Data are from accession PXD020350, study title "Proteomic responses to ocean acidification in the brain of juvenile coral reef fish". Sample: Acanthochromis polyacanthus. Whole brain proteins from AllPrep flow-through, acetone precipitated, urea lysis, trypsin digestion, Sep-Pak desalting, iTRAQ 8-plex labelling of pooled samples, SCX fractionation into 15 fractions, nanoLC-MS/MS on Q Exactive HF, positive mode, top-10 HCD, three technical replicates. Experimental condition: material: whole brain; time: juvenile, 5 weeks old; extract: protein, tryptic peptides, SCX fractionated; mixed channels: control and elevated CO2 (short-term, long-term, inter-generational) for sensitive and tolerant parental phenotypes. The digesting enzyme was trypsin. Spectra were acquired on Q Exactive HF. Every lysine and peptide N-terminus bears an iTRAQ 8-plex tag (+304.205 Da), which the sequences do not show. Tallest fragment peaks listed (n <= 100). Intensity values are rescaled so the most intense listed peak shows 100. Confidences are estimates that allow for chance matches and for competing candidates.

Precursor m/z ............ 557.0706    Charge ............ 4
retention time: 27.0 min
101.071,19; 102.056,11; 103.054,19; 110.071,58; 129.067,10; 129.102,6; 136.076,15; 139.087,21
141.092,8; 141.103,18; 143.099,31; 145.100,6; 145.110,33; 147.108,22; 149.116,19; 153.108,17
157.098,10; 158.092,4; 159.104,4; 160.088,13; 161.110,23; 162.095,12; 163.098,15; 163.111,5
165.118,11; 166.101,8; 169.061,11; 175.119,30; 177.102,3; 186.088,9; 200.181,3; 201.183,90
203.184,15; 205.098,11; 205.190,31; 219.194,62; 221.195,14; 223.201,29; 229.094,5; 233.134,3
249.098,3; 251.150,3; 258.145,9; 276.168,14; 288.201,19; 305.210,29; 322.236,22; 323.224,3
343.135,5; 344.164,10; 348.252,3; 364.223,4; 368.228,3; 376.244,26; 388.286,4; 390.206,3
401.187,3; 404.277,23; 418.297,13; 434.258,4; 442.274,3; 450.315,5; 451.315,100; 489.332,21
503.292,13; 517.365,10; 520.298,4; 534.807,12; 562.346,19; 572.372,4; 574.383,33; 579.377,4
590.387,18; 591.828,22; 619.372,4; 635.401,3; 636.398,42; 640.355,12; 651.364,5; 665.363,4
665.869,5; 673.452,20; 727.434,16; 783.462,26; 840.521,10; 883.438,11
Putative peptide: AITHLNNNFLFGQK
Posterior probability: 99%
Modified residues: only the fixed ones; Formula: C88[13C]14H161N27[15N]2O26; Theoretical neutral mass: 2224.2578 Da; Matched intensity: 33%; Precursor neutral mass: 2224.253 Da; Residues the ladder does not order: none
Fragment ions: 101.071 = imm Q | 110.071 = imm H | 305.210 = intact tag | 343.135 = int(NNN) | 348.252 = a1+ | 364.223 = b4++ | 376.244 = b1+ | 451.315 = y1+ | 489.332 = b2+ | 534.807 = b7++ | 562.346 = y2-NH3+ | 572.372 = b3-H2O+ | 579.377 = y2+ | 590.387 = b3+ | 591.828 = b8++ | 619.372 = y3-NH3+ | 636.398 = y3+ | 665.363 = b9++ | 665.869 = b9++ 13C | 727.434 = b4+ | 783.462 = y4+ | 840.521 = b5+